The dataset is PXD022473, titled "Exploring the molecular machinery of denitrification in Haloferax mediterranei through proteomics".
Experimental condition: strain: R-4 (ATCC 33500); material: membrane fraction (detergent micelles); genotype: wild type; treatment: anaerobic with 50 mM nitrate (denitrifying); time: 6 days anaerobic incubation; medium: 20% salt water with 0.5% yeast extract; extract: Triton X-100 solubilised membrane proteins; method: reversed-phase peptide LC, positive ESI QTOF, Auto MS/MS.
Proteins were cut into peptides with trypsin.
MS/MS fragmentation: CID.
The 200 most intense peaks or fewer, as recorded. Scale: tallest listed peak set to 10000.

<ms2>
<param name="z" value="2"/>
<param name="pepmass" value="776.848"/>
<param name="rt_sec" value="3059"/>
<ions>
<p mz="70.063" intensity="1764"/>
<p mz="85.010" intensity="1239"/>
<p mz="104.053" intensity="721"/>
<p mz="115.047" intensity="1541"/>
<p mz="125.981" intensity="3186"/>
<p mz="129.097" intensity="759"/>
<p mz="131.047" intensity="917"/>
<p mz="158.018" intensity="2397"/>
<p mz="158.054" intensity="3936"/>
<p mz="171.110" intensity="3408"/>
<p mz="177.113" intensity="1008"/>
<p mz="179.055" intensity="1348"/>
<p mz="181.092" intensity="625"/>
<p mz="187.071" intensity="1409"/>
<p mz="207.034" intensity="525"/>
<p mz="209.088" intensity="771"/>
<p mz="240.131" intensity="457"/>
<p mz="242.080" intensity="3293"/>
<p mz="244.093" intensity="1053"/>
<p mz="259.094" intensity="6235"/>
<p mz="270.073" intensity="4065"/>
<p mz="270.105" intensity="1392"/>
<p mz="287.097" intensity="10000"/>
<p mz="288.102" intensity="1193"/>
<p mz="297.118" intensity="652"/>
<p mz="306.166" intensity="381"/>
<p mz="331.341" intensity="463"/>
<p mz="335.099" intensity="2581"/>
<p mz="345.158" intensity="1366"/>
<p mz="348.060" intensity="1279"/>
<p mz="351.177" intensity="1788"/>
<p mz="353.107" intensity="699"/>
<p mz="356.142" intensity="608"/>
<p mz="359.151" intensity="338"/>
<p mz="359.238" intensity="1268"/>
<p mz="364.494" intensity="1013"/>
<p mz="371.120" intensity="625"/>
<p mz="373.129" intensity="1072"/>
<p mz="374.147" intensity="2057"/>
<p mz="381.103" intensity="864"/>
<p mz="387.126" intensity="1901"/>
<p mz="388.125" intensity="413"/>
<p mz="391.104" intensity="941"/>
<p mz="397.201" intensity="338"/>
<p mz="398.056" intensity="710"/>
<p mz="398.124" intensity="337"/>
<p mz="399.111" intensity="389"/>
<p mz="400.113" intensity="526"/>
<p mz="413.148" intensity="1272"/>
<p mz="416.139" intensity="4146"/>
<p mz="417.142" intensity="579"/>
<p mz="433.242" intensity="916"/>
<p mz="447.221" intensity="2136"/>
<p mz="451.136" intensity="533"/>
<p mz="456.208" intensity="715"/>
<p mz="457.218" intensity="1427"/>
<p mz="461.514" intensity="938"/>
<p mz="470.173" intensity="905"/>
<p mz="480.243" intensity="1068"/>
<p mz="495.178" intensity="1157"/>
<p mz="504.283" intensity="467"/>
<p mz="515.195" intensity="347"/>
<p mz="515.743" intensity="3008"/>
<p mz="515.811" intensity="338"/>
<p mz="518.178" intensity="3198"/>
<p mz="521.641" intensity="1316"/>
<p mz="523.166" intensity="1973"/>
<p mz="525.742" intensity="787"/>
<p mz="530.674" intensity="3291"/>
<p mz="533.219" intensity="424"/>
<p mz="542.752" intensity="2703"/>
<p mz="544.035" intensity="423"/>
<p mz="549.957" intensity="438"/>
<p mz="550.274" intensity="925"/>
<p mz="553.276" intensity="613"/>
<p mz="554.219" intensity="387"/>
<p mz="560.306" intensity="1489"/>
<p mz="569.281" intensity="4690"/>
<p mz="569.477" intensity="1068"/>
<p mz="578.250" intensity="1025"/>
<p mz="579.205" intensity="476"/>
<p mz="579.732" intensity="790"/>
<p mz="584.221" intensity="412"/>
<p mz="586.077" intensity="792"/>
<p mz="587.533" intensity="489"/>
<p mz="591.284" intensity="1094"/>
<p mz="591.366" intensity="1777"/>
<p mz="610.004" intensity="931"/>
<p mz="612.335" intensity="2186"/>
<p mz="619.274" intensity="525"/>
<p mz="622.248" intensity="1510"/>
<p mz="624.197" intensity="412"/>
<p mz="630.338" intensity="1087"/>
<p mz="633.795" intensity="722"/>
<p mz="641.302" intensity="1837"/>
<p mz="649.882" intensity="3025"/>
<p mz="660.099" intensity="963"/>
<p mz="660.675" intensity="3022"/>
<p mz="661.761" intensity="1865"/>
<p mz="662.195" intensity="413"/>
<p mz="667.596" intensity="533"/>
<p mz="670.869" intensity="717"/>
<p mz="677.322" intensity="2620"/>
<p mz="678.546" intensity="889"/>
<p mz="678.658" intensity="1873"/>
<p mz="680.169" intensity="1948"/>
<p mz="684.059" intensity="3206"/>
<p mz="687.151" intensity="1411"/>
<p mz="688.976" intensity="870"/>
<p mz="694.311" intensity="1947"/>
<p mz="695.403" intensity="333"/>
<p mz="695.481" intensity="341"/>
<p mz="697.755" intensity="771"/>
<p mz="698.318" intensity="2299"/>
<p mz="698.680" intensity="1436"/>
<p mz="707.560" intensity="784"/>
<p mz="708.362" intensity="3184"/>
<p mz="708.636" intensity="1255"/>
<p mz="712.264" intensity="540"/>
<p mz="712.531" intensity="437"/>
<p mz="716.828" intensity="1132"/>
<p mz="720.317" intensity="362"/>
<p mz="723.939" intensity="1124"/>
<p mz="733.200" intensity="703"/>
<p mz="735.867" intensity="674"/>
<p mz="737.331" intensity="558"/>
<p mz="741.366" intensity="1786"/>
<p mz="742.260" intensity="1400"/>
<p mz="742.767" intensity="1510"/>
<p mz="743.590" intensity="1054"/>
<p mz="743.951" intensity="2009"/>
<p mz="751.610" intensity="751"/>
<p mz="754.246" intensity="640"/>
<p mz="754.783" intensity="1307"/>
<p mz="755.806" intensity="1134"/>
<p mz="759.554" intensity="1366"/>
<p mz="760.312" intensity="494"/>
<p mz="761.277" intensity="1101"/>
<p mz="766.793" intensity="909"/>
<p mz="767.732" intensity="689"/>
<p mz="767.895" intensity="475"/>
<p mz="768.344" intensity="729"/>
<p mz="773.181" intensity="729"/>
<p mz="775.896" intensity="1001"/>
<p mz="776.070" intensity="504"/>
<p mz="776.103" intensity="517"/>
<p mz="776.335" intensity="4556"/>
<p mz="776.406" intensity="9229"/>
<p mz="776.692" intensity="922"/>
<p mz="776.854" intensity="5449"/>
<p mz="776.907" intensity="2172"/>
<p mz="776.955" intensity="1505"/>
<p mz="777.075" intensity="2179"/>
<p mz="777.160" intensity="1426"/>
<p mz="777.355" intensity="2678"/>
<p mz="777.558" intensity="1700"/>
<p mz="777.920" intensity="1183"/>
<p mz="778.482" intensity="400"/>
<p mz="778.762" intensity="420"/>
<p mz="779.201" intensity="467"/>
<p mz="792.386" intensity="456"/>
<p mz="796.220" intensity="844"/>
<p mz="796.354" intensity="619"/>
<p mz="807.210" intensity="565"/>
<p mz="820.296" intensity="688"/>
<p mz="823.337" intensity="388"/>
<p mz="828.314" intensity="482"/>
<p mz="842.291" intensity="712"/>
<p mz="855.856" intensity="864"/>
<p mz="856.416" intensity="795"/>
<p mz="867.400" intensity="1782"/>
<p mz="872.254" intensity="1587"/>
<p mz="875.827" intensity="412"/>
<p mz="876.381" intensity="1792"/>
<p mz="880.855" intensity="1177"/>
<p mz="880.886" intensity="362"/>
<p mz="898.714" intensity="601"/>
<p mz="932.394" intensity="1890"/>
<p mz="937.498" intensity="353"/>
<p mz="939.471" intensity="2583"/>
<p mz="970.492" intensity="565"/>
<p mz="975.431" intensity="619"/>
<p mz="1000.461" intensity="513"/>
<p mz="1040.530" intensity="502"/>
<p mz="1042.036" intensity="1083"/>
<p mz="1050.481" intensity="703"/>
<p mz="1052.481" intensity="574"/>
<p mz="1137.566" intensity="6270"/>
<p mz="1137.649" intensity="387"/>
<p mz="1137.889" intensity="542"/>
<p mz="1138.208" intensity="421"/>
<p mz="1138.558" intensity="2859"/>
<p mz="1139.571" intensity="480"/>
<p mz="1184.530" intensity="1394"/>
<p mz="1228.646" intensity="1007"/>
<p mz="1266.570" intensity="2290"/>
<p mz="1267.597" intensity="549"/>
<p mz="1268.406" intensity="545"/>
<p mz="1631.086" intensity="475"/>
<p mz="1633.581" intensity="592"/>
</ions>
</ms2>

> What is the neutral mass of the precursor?
The neutral mass is 1551.681 Da, from (m/z − 1.00728) × 2.

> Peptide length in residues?
A total of 13 residues.

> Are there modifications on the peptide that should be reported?
Yes, as follows: carbamylation on the N-terminus.

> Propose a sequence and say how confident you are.
- [Carbamyl]-NEEPTYVVMNGEK	0.85
- something unlisted	0.15

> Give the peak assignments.
447.221 → y4
578.250 → y5
677.322 → y6
939.471 → y8
1137.566 → y10
569.281 → y10^2
633.795 → y11^2
698.318 → y12^2
158.054 → b1
287.097 → b2
416.139 → b3
876.381 → b7
975.431 → b8
270.073 → b2-NH3
398.124 → b3-H2O
399.111 → b3-NH3
495.178 → b4-H2O
768.344 → parent-NH3^2
345.158 → VMN internal
356.142 → EEP internal
560.306 → PTYVV internal
70.063 → Imm-P
104.053 → Imm-M
288.102 → b2 isotope
417.142 → b3 isotope

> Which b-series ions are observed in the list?
b1, b2, b3, b7 and b8.

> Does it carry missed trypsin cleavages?
Zero.

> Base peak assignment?
m/z 287.097, ion b2, the first 2 residues (NE), charge 1+.